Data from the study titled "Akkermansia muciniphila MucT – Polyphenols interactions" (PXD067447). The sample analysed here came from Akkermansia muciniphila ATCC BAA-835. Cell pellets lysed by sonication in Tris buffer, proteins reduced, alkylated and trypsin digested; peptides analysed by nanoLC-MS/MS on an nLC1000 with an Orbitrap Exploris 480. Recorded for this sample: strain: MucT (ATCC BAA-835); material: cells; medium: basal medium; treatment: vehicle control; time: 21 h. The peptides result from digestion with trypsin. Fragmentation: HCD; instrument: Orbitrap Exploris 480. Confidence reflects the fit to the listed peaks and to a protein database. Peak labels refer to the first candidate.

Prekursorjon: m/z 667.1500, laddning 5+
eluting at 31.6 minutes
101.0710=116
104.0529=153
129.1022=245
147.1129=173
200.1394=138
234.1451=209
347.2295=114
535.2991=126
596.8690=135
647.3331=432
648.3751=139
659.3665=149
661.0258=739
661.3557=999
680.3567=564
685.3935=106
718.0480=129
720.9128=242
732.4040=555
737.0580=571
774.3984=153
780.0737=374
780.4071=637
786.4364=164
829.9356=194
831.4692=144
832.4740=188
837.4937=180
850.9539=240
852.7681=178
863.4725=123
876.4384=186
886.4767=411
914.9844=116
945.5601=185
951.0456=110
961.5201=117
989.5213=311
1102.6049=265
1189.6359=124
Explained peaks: 596.8690 y9++ | 680.3567 y17+++ | 718.0480 y18+++ | 737.0580 y19+++ | 780.0737 y20+++ | 852.7681 y22+++ | 535.2991 b5 | 648.3751 b6 | 863.4725 b8 | 647.3331 b12++ | 101.0710 Q immonium | 104.0529 M immonium | 780.4071 y20+++ isotope
Proposed sequence: LVHNALQSMEGIVTESEEGDSRYKRITIR (90%)
Elemental formula: C141H235N43O48S; Precursor error: +4.4 ppm; Cleavages seen: 9 of 28; Protein: KH domain-containing protein (CXT95_09190, A0A2N8HZ16); Protein positions: 119-147; Species: Akkermansia muciniphila; Neutral mass: 3330.714 Da